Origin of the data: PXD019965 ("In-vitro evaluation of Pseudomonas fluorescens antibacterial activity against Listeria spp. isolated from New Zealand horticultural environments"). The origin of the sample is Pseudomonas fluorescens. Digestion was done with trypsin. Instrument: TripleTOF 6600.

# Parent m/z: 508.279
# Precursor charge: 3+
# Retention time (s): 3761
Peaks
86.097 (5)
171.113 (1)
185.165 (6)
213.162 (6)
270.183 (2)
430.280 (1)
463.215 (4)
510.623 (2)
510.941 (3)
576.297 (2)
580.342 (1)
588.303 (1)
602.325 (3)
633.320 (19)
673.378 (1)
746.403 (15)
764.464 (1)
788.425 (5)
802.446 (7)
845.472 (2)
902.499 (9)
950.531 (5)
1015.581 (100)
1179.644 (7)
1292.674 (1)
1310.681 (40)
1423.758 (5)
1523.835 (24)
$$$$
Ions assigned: 1310.681 is y12 | 1179.644 is y11 | 213.162 is b2 | 185.165 is a2 | 86.097 is imm(L/I) | 1423.758 is y13 | 950.531 is y9 | 764.464 is y7 | 1292.674 is y12-H2O | 580.342 is y5
Possible identities:
  VLMTQGEALKGFTK (confidence 90%)
Mods: none
Formula: C68H115N17O20S
Monoisotopic mass: 1521.8225 Da
Explained intensity: 28%
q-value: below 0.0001
Observed mass: 1521.815 Da
Residues whose order the peaks leave open: T4-Q5, G6-E7, A8-L9, K10-K14